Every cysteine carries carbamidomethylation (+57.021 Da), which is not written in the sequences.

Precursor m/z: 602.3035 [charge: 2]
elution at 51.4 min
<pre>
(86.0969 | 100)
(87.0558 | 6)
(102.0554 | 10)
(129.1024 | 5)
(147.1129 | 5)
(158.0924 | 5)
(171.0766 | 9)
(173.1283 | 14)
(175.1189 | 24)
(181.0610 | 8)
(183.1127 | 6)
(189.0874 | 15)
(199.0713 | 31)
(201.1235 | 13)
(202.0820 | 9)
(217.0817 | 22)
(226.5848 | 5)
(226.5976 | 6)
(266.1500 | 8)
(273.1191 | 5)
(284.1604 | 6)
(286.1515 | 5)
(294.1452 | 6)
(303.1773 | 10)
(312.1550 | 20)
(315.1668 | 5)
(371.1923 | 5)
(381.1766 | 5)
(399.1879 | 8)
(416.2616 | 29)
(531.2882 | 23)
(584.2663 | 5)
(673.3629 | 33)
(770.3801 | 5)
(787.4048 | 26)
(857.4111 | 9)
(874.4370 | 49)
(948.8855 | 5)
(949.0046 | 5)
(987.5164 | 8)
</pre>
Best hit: ESLSNAADLQR
Reliability: very high, 99%
Calculated mass: 1202.5891 Da
Intensity explained: 87%
Bonds covered: 8 of 10
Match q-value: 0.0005
Protein: Spectrin alpha chain, erythrocytic 1 (Spta1, D4A678)
Residues: 256-266
Organism: Rattus norvegicus
Observed mass: 1202.592 Da
Order not fixed by the main ion series: E1-S2
Ions assigned:
86.0969: L/I immonium
874.4370: y8
673.3629: y6
199.0713: b2-H2O
416.2616: y3
787.4048: y7
175.1189: y1
531.2882: y4
217.0817: b2
312.1550: b3-H2O
189.0874: a2
173.1283: SL-CO internal
201.1235: SL internal
303.1773: y2
102.0554: a1
857.4111: y8-NH3
202.0820: SN internal
987.5164: y9
399.1879: b4-H2O
183.1127: SL-H2O internal
87.0558: N immonium
584.2663: b6-H2O
371.1923: AADL internal
770.3801: y7-NH3
273.1191: SNA internal
315.1668: LSN internal
286.1515: y2-NH3
158.0924: y1-NH3

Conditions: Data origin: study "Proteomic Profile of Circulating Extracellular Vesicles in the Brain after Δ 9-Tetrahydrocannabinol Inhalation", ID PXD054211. Species of origin: Rattus norvegicus. Sample details: strain: Wistar; material: cerebrospinal fluid extracellular vesicles; extract: size-exclusion EV isolation, RIPA lysis, tryptic digest. Peptides were generated by digestion with trypsin. MS instrument: Q Exactive HF-X.